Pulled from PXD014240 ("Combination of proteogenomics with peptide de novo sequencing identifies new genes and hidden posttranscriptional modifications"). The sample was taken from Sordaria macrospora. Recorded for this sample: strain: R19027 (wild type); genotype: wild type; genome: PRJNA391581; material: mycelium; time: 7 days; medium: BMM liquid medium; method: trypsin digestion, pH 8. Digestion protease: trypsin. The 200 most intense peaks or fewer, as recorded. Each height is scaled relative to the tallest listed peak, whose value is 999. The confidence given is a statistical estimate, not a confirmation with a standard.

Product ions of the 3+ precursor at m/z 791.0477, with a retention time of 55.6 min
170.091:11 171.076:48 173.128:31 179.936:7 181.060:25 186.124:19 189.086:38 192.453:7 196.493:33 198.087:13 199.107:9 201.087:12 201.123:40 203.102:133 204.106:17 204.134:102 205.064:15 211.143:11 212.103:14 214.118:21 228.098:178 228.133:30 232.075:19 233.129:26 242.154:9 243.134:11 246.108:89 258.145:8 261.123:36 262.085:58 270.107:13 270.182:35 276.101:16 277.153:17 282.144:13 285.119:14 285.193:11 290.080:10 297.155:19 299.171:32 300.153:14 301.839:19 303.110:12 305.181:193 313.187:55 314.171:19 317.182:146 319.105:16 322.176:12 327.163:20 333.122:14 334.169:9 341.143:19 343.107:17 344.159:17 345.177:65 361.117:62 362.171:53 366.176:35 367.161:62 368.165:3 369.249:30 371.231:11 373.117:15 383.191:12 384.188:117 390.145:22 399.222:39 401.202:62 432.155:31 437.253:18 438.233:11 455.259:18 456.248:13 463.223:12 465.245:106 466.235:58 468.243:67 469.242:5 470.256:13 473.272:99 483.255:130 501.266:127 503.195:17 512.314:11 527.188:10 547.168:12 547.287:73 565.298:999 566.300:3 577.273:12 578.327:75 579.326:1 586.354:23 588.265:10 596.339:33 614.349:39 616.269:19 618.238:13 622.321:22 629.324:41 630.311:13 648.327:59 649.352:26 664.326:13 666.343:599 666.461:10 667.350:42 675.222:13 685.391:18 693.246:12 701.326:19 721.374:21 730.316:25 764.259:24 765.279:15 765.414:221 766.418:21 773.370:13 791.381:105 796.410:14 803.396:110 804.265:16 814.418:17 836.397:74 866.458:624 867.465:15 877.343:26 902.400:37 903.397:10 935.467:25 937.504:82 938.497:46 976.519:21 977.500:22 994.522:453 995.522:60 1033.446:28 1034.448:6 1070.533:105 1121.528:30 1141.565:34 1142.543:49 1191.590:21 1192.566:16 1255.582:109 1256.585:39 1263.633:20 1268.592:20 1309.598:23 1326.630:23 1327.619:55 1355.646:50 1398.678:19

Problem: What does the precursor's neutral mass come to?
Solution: The calculation (m/z − 1.00728) × 3 returns 2370.121 Da.

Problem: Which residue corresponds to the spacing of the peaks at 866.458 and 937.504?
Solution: Peak-to-peak difference 71.046; matches alanine (A), residue mass 71.037.

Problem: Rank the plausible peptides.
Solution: {"STGVGVIAEC(+57.02)AANM(+15.99)GATVTPYTGK": "99%"}

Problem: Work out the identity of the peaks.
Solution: y2+ 204.134; y3+ 305.181; y4+ 468.243; y5+ 565.298; y6+ 666.343; y7+ 765.414; y8+ 866.458; y9+ 937.504; y10+ 994.522; y11+ 1141.565; y12+ 1255.582; y13+ 1326.630; y23++ 1142.543; b2+ 189.086; b3+ 246.108; b4+ 345.177; b6+ 501.266; b7+ 614.349; b8+ 685.391; b9+ 814.418; y2-H2O+ 186.124; y5-H2O+ 547.287; y6-H2O+ 648.327; y10-H2O+ 976.519; y10-NH3+ 977.500; y13-NH3+ 1309.598; b2-H2O+ 171.076; b3-H2O+ 228.098; b4-H2O+ 327.163; b5-H2O+ 384.188; b6-H2O+ 483.255; b7-H2O+ 596.339; b9-H2O+ 796.410; a4+ 317.182; a6+ 473.272; a7+ 586.354; TV-CO internal 173.128; TP internal 199.107; AE internal 201.087; TV internal 201.123; M(+15.99)G internal 205.064; GVG internal 214.118; C(+57.02)A internal 232.075; PY-CO internal 233.129; TGV internal 258.145; PY internal 261.123; NM(+15.99) internal 262.085; GVI internal 270.182; M(+15.99)GA internal 276.101; EC(+57.02) internal 290.080; C(+57.02)AA internal 303.110; GVGV internal 313.187; IAE internal 314.171; NM(+15.99)G internal 319.105; ANM(+15.99) internal 333.122; AEC(+57.02)-H2O internal 343.107; TPY-H2O internal 344.159; AEC(+57.02) internal 361.117; TPY internal 362.171; VGVI internal 369.249; ANM(+15.99)G internal 390.145; TVTP internal 399.222; AEC(+57.02)A internal 432.155; y4+ 13C 469.242; y5+ 13C 566.300; y6+ 13C 667.350; y7+ 13C 766.418; y8+ 13C 867.465; y10+ 13C 995.522; y12+ 13C 1256.585